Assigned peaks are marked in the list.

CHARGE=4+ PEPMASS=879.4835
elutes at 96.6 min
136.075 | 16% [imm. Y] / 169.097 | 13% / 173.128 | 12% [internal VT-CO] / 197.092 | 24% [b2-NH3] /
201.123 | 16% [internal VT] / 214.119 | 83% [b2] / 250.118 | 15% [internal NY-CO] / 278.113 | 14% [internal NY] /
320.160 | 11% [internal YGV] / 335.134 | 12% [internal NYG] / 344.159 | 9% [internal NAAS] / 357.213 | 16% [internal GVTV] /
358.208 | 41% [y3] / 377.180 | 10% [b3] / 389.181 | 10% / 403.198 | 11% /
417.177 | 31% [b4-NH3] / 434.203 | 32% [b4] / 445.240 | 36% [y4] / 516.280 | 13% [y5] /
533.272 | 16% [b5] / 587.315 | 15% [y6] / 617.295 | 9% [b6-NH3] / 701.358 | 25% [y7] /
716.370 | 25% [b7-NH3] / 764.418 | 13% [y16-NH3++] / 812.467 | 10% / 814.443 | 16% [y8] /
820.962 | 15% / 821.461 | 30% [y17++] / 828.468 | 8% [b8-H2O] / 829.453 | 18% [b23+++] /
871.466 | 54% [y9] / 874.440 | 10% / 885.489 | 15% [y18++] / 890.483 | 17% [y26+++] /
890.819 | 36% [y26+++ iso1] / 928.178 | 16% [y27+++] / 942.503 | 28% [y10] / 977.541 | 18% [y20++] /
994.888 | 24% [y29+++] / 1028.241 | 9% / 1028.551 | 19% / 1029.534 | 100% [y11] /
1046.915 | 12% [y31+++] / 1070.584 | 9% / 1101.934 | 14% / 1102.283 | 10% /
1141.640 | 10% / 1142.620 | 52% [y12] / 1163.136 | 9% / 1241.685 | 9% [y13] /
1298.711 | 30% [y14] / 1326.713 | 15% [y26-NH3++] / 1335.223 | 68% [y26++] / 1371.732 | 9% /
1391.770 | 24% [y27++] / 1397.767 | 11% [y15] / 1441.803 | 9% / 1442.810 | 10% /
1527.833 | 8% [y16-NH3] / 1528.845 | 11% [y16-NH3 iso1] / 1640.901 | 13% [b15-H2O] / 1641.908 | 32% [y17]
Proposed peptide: VNYGVTVLPTFK[Carbamidomethyl]GQPSKPFVGVLSAGINAASPNK
Est. probability: 0.65
Close rivals: other (0.35)
Neutral mass: 3513.905 Da

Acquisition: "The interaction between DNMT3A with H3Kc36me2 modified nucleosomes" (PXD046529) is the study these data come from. Sample species: Homo sapiens. Cross-linking mass spectrometry of recombinant DNMT3A1 (residues 1-427) bound to H3Kc36me2-modified nucleosomes, to map the interfaces between the methyltransferase and the nucleosome. All runs come from one cross-linked complex and are repeat injections or replicates, with no condition groups. Sample details: material: recombinant DNMT3A1 (1-427) in complex with H3Kc36me2 nucleosomes; treatment: EDC/sulfo-NHS cross-linking; extract: gel bands above DNMT3A1 1-427, tryptic digest. Digest: trypsin. MS used: Orbitrap Fusion Lumos.